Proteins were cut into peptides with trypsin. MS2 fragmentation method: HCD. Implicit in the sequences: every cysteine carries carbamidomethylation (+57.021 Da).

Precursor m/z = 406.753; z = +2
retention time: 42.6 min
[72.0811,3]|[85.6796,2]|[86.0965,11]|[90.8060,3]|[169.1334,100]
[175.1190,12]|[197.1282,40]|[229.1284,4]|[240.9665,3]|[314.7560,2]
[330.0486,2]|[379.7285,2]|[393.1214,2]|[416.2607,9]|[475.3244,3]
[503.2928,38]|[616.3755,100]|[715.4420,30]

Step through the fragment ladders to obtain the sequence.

Charge 2+ and m/z 406.753 put the neutral mass of the precursor at 811.491 Da.

y ladder from the C-terminus, baseline water + proton = 19.018:
y1 175.1190: +156.1012 = R
y? 416.2607: +241.1417 = a gap, perhaps L/I + Q
y? 503.2928: +87.0321 = S
y? 616.3755: +113.0827 = L/I
y? 715.4420: +99.0665 = V
The last y ion falls 97.06 short of MH+, which corresponds to P

That gives PVLS[241.1417 Da]R; these steps do not settle the rest. Mass does not tell L from I, so L stands for either.

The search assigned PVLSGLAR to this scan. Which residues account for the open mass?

241.1417 Da is GLA, whose residues add up to 241.143.
Whole peptide: calculated 811.492 Da, measured 811.491.

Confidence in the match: very strong, 99%
Annotated peaks: immonium V (72.0811), immonium L/I (86.0965), a_2+ (169.1334), y_1+ (175.1190), b_2+ (197.1282), y_2-NH3+ (229.1284), y_4+ (416.2607), y_5+ (503.2928), y_6+ (616.3755), y_7+ (715.4420)